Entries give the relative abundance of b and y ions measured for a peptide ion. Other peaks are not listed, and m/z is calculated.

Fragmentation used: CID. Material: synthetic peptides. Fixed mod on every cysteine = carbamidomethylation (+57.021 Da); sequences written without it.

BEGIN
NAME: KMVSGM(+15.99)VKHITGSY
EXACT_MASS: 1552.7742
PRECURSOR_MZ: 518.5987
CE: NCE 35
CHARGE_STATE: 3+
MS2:
713.347 / 999 y13(2+)
686.857 / 582 b13(2+)
564.307 / 201 b10(2+)
647.827 / 200 y12(2+)
643.341 / 195 b12(2+)
182.081 / 148 y1
614.831 / 142 b11(2+)
598.292 / 106 y11(2+)
503.265 / 102 b5
269.113 / 77 y2
452.748 / 67 y8(2+)
427.182 / 62 y4
326.135 / 47 y3
749.368 / 28 b7
650.300 / 26 b6
805.420 / 22 y7
554.776 / 21 y10(2+)
540.266 / 15 y5
359.211 / 14 b3
439.235 / 11 b8(2+)
904.489 / 11 y8
260.143 / 10 b2
1014.522 / 10 b9
877.463 / 8 b8
403.214 / 6 y7(2+)
1195.578 / 5 y11
252.136 / 3 b5(2+)
1051.524 / 2 y9
1108.546 / 2 y10
375.188 / 1 b7(2+)
1127.606 / 1 b10
526.266 / 1 y9(2+)
1228.654 / 1 b11
339.166 / 1 y6(2+)
END

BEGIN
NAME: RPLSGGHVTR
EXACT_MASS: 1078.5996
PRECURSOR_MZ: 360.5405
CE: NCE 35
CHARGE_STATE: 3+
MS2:
375.235 / 999 y3
353.193 / 894 b7(2+)
276.167 / 798 y2
568.320 / 565 b6
256.651 / 508 y4(2+)
511.299 / 439 b5
462.257 / 300 y9(2+)
569.315 / 242 y5
402.727 / 230 b8(2+)
705.379 / 124 b7
285.161 / 114 y5(2+)
175.119 / 110 y1
512.294 / 110 y4
313.672 / 106 y6(2+)
453.251 / 101 b9(2+)
713.369 / 71 y7
254.161 / 53 b2
454.277 / 53 b4
626.337 / 42 y6
413.730 / 41 y8(2+)
367.245 / 35 b3
923.506 / 15 y9
826.453 / 10 y8
227.642 / 5 b4(2+)
184.126 / 5 b3(2+)
188.121 / 3 y3(2+)
357.188 / 1 y7(2+)
END

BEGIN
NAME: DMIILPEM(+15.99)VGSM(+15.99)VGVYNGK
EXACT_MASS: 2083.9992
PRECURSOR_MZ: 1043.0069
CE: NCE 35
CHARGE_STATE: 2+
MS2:
1499.687 / 999 y14
806.889 / 424 y15(2+)
750.347 / 406 y14(2+)
473.243 / 251 b4
481.241 / 233 y4
586.327 / 226 b5
1604.773 / 186 b15
1027.488 / 179 y10
863.431 / 174 y16(2+)
637.299 / 164 y12(2+)
637.330 / 164 y6
1612.771 / 143 y15
360.159 / 137 b3
736.399 / 78 y7
1448.683 / 72 b13
970.466 / 71 y9
1349.615 / 59 b12
1126.556 / 53 y11
1058.526 / 49 b9
1767.837 / 49 b16
883.434 / 45 y8
959.458 / 43 b8
919.973 / 43 y17(2+)
1273.592 / 38 y12
1115.547 / 36 b10
1881.880 / 35 b17
1505.705 / 35 b14
580.309 / 27 y5
1402.634 / 26 y13
318.177 / 24 y3
1202.580 / 23 b11
683.380 / 10 b6
1725.855 / 10 y16
1938.901 / 9 b18
812.422 / 6 b7
514.247 / 3 y10(2+)
END

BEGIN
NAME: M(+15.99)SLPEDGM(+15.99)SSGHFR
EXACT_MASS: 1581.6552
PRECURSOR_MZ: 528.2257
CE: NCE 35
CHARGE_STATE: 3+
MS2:
618.259 / 999 y11(2+)
348.159 / 152 b3
674.801 / 146 y12(2+)
235.075 / 107 b2
516.268 / 82 y4
718.317 / 37 y13(2+)
447.698 / 34 y8(2+)
505.211 / 25 y9(2+)
302.154 / 20 y5(2+)
569.733 / 19 y10(2+)
690.332 / 13 y6
689.281 / 8 b6
603.300 / 7 y5
704.779 / 7 b13(2+)
322.187 / 5 y2
894.389 / 5 y8
345.670 / 4 y6(2+)
459.246 / 4 y3
893.338 / 4 b8
419.187 / 4 y7(2+)
631.245 / 3 b12(2+)
746.303 / 3 b7
175.119 / 3 y1
230.127 / 2 y3(2+)
574.254 / 2 b5
445.212 / 2 b4
837.367 / 2 y7
1009.416 / 1 y9
1138.458 / 1 y10
1124.423 / 1 b11
1235.511 / 1 y11
END

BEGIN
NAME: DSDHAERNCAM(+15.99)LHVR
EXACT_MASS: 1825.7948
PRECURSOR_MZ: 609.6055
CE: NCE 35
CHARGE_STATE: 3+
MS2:
686.832 / 999 y11(2+)
651.314 / 497 y10(2+)
755.362 / 411 y12(2+)
586.792 / 379 y9(2+)
578.725 / 351 b10(2+)
524.330 / 291 y4
812.875 / 279 y13(2+)
655.232 / 225 b6
652.243 / 214 b11(2+)
526.189 / 187 b5
671.366 / 170 y5
455.152 / 165 b4
777.315 / 153 b13(2+)
411.246 / 149 y3
463.192 / 138 b8(2+)
708.785 / 111 b12(2+)
742.403 / 106 y6
1016.476 / 78 y8
274.187 / 60 y2
406.170 / 51 b7(2+)
902.434 / 41 y7
925.376 / 40 b8
175.119 / 33 y1
336.187 / 22 y5(2+)
228.080 / 21 b4(2+)
451.720 / 21 y7(2+)
371.705 / 17 y6(2+)
811.333 / 16 b7
856.391 / 15 y14(2+)
206.127 / 15 y3(2+)
203.066 / 14 b2
1416.563 / 12 b12
1156.444 / 12 b10
328.120 / 12 b6(2+)
1085.406 / 9 b9
318.093 / 7 b3
1303.479 / 6 b11
1301.620 / 2 y10
END

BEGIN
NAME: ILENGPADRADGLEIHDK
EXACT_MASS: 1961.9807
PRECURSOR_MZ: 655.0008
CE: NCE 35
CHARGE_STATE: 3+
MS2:
868.914 / 999 y16(2+)
804.392 / 367 y15(2+)
747.371 / 182 y14(2+)
925.456 / 167 y17(2+)
718.860 / 164 y13(2+)
227.175 / 76 b2
926.458 / 51 y8
811.431 / 48 y7
851.431 / 47 b16(2+)
576.786 / 47 b11(2+)
577.302 / 47 y10(2+)
908.945 / 31 b17(2+)
641.325 / 27 y5
512.283 / 23 y4
356.218 / 23 b3
527.282 / 22 b5
470.261 / 22 b4
605.297 / 18 b12(2+)
624.335 / 18 b6
726.360 / 15 b14(2+)
406.219 / 15 y7(2+)
499.251 / 13 y9(2+)
399.199 / 12 y3
782.902 / 11 b15(2+)
810.399 / 10 b8
519.272 / 8 b10(2+)
483.754 / 8 b9(2+)
463.733 / 8 y8(2+)
200.103 / 7 y3(2+)
754.409 / 7 y6
1153.596 / 7 y10
670.334 / 7 y12(2+)
262.140 / 6 y2
997.495 / 6 y9
1037.537 / 5 b10
377.708 / 4 y6(2+)
1152.564 / 4 b11
695.372 / 3 b7
966.500 / 3 b9
1339.660 / 2 y12
1209.586 / 2 b12
321.166 / 1 y5(2+)
661.839 / 1 b13(2+)
256.645 / 1 y4(2+)
1322.670 / 1 b13
1268.623 / 1 y11
1493.734 / 1 y14
1564.797 / 1 b15
END

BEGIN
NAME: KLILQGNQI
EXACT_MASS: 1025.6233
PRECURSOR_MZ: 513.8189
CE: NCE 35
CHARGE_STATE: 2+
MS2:
448.272 / 999 b8(2+)
596.413 / 576 b5
672.367 / 542 y6
468.354 / 507 b4
355.270 / 479 b3
559.283 / 345 y5
895.536 / 338 b8
431.225 / 249 y4
767.477 / 144 b7
242.186 / 95 b2
785.452 / 87 y7
260.160 / 52 y2
384.242 / 49 b7(2+)
653.434 / 47 b6
374.203 / 22 y3
327.221 / 12 b6(2+)
898.536 / 5 y8
298.710 / 1 b5(2+)
END

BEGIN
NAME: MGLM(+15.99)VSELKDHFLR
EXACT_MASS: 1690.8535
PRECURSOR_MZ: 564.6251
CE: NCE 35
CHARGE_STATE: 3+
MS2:
780.914 / 999 y13(2+)
695.861 / 400 y11(2+)
464.772 / 246 y7(2+)
622.343 / 187 y10(2+)
752.403 / 182 y12(2+)
572.330 / 171 y4
572.809 / 171 y9(2+)
687.357 / 137 y5
302.153 / 65 b3
449.189 / 47 b4
435.271 / 47 y3
189.069 / 40 b2
529.293 / 40 y8(2+)
408.230 / 28 y6(2+)
286.669 / 28 y4(2+)
764.332 / 27 b7
815.452 / 24 y6
344.182 / 22 y5(2+)
503.259 / 19 b9(2+)
629.302 / 19 b11(2+)
288.203 / 17 y2
877.416 / 13 b8
175.119 / 12 y1
759.378 / 11 b13(2+)
928.536 / 11 y7
702.836 / 10 b12(2+)
1120.538 / 9 b10
635.289 / 6 b6
1144.611 / 5 y9
1005.511 / 4 b9
1243.679 / 3 y10
1057.579 / 3 y8
218.139 / 1 y3(2+)
1404.665 / 1 b12
560.772 / 1 b10(2+)
END